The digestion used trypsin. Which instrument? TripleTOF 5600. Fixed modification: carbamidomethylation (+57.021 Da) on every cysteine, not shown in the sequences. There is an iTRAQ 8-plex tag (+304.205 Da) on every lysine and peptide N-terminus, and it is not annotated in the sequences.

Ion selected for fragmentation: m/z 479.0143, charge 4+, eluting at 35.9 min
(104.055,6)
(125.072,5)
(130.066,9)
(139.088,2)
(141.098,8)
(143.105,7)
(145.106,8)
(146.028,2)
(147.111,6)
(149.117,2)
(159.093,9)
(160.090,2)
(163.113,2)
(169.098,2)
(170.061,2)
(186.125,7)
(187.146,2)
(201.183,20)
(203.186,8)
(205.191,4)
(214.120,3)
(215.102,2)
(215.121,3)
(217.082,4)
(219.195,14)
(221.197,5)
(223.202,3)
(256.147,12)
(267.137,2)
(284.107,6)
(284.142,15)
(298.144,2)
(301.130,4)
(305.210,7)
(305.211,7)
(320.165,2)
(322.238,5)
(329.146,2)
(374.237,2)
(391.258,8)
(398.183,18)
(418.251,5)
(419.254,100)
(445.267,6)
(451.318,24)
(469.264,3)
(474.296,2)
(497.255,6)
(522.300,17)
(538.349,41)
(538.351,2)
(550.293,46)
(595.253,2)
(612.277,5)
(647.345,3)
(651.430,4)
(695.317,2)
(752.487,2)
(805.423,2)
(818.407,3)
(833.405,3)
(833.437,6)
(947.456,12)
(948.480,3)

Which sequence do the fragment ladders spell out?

Taking the precursor at m/z 479.0143 with its charge of 4+, we get a neutral mass of 1912.028 Da.

Reading from the C-terminal end, the y series starts at water plus a proton (19.018):
y1 451.318: +432.300 = K(+304.21)
y2 538.351: +87.033 = S
y3 651.430: +113.079 = L/I
y4 752.487: +101.057 = T
Interval from the last y ion to the full peptide (MH+): 1160.55 = an open gap

b series (read from the N-terminus; start 1.007, a proton):
b1 419.254: +418.247 = N with the terminal +304.21
b2 550.293: +131.039 = M
b3 647.345: +97.052 = P
b4 833.437: +186.092 = W

Across the two ladders, b 833.437 to the complement of y 752.487: 328.12 = an open gap

The steps fix NMPW[328.12]TLSK, where a mass stands for residues that they leave open. Mass does not tell L from I, so L stands for either.

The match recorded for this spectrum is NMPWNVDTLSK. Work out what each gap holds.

328.12 Da is NVD, whose residues add up to 328.138.
The peptide's calculated mass is 1912.034 Da.

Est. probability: 0.99
Fragment ions: 104.055 [immonium M], 159.093 [immonium W], 215.102 [int. VD], 217.082 [int. DT], 301.130 [int. WN], 305.211 [cleaved tag], 329.146 [int. NVD], 391.258 [a1+], 398.183 [int. PWN], 419.254 [b1+], 451.318 [y1+], 522.300 [a2+], 538.351 [y2+], 550.293 [b2+], 612.277 [int. PWNVD], 647.345 [b3+], 651.430 [y3+], 752.487 [y4+], 833.437 [b4+], 947.456 [b5+]